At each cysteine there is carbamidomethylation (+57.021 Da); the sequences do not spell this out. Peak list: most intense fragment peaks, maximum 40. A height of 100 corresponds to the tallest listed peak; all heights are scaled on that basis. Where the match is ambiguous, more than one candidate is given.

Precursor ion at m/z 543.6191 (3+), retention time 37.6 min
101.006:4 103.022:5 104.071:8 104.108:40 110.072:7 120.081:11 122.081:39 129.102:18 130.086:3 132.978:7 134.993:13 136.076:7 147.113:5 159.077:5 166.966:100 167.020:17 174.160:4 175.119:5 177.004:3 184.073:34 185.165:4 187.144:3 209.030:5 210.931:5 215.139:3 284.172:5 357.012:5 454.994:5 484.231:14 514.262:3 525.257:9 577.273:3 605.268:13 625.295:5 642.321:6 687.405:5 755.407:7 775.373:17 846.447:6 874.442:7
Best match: DRDFALGVIQETHK
Confidence: very strong, 99%
Alternatives: n/a
Modifications: none
Elemental formula: C71H113N21O23
Monoisotopic mass: 1627.8318 Da
Precursor mass error: +2.2 ppm
Cleavages seen: 7 of 13
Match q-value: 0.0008
Observed mass: 1627.835 Da
Identified fragments: 147.113: y1+ +K | 284.172: y2+ +H | 514.262: y4+ +ET | 642.321: y5+ +Q | 755.407: y6+ +I | 605.268: b5+ | 775.373: b7+ +LG | 874.442: b8+ +V | 129.102: y1-H2O+ | 130.086: y1-NH3+ | 625.295: y5-NH3+ | 577.273: a5+ | 846.447: a8+ | 110.072: immonium H | 120.081: immonium F

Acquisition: The sample was prepared from Macrostomum lignano. Recorded for this sample: strain: DV1. Enzymatic digestion was performed using trypsin. Mass spectrometer Q Exactive, fragmentation HCD.